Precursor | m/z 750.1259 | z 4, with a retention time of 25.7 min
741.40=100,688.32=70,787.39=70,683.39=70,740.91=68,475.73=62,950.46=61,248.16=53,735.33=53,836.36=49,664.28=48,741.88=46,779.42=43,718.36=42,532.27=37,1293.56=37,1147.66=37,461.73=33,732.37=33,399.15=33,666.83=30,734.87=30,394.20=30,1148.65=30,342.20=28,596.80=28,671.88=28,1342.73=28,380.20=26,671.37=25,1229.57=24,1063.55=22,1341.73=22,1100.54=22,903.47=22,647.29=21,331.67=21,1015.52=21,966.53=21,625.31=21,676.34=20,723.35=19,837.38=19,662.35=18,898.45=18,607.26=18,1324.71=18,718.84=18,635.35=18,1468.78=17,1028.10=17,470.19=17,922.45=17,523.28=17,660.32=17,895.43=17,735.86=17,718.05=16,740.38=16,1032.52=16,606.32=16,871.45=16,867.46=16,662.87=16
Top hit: ALNDHHVYLEGTLLKPNM[+15.9949]VTAGHAC[+47.9847]TK
Probability correct: 75%
Lower-ranked matches: ALNDHHVYLEGTLLKP[+15.9949]NMVTAGHAC[+47.9847]TK [15%]
The doubt is over which residue is modified.
Source protein: Fructose-bisphosphate aldolase B (ALDOB, P05062) | Taxon: Homo sapiens | Observed mass: 2996.474 Da
Fragment ions (top candidate): {"248.16": "y_2+", "394.20": "b_7++", "399.15": "y_3+", "470.19": "y_4+", "475.73": "b_8++", "532.27": "b_9++", "596.80": "b_10++", "607.26": "y_5+", "625.31": "b_11++", "647.29": "y_12++", "660.32": "a_6+", "664.28": "y_6+", "666.83": "b_12-H2O++", "688.32": "b_6+", "732.37": "b_13++", "787.39": "b_7+", "836.36": "y_8+", "871.45": "y_17-CH4SO++", "903.47": "y_17++", "950.46": "b_8+", "1015.52": "y_19-H2O++", "1063.55": "b_9+", "1229.57": "y_12-CH4SO+", "1293.56": "y_12+"}

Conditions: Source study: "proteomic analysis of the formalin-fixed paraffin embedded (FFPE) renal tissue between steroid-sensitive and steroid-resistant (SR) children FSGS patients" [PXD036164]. Biological source: Homo sapiens. Recorded for this sample: material: kidney biopsy, formalin-fixed paraffin-embedded; clinical group: focal segmental glomerulosclerosis (children). Enzymatic digestion was performed using trypsin. The fragmentation method was HCD, and the measurements were made on Q Exactive HF.